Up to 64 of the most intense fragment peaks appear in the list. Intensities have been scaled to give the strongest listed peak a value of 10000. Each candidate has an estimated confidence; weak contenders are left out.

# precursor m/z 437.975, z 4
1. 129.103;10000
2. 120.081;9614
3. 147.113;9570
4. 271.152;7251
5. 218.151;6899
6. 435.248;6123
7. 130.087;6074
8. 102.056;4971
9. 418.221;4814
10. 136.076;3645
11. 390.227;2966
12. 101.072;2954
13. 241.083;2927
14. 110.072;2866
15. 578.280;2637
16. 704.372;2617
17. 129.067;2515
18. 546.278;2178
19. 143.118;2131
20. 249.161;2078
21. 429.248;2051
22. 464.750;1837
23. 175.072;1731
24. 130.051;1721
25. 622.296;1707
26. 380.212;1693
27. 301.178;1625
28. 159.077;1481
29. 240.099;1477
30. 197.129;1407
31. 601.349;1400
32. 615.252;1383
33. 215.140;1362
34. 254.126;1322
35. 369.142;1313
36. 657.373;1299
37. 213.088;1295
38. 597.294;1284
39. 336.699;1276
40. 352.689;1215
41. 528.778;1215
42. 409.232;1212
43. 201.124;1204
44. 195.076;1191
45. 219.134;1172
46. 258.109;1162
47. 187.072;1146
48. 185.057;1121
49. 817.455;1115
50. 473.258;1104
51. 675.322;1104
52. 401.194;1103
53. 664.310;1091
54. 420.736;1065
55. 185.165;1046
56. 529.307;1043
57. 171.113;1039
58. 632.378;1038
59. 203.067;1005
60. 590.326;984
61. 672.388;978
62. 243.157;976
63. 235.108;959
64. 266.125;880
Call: RNFQEEQINTRDAK [99%]
Formula: C72H117N25O26 | Source protein: DnaJ homolog subfamily C member 10 (DNAJC10, Q8IXB1) | Location: 756-769 | Order not fixed by the main ion series: R1-N2, T10-D12
Fragment matches: 147.11 y(1)+ +K, 218.15 y(2)+ +A, 590.33 y(5)+ +TRD, 704.37 y(6)+ +N, 352.69 y(6)++, 817.46 y(7)+ +I, 409.23 y(7)++, 473.26 y(8)++ +Q, 271.15 b(2)+ +RN, 418.22 b(3)+ +F, 546.28 b(4)+ +Q, 675.32 b(5)+ +E, 129.10 y(1)-H2O+, 130.09 y(1)-NH3+, 201.12 y(2)-NH3+, 464.75 y(8)-NH3++, 528.78 y(9)-H2O++, 254.13 b(2)-NH3+, 401.19 b(3)-NH3+, 622.30 b(10)-NH3++, 243.16 a(2)+, 390.23 a(3)+, 159.08 internal DA-CO, 187.07 internal DA, 240.10 internal QE-H2O, 258.11 internal QE, 101.07 Imm-Q, 102.06 Imm-E, 120.08 Imm-F

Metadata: Taxon: Homo sapiens. Sample details: material: colorectal tissue, microdissected cells (FFPE); clinical group: cancer. Proteolytic enzyme: trypsin. Acquired with HCD fragmentation.